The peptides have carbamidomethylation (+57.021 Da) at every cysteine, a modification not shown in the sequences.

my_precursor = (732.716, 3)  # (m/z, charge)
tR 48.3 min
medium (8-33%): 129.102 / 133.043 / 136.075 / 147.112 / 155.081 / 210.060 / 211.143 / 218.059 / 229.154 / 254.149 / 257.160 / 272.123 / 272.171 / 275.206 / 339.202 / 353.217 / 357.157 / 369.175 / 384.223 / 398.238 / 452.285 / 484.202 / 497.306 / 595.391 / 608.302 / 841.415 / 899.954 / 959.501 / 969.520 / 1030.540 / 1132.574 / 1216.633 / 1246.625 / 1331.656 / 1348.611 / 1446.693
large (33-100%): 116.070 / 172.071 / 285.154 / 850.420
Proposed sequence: GNILVPGVN[Deamidated]DSVAPVTEEEKK
Est. probability: 0.98
Modified residues: deamidation on N9 | Molecular formula: C95H158N24O35 | Calculated mass: 2195.1321 Da | Share of listed intensity explained: 65% | Cleavages seen: 11 of 20 | Source protein: Cytosolic non-specific dipeptidase-like isoform X1 (LOC116307316, A0A6P8J1E9) | Position in protein: 257-277 | Precursor neutral mass: 2195.126 Da | Order not shown by the fragments: G1-N2, P6-V8, S11-V12, P14-E19
What each peak is:
129.102	y1-H2O
147.112	y1
155.081	int. PG
172.071	b2
254.149	int. VPG
257.160	a3
272.123	int. GVN[Deamidated]
275.206	y2
285.154	b3
353.217	int. VPGV
369.175	int. PGVN[Deamidated]
398.238	b4
484.202	int. PGVN[Deamidated]D
497.306	b5
841.415	y16-H2O^2
850.420	y16^2
899.954	y17^2
959.501	y8
1030.540	y9
1216.633	y11
1331.656	y12
1446.693	y13

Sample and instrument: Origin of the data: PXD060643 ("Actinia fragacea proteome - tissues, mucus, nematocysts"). The sample originates from Actinia fragacea. Conditions of this sample: extract: SDT buffer protein extract, trypsin digest. The peptides come from proteins digested with trypsin. The spectra come from Q Exactive HF, and fragmentation was by HCD.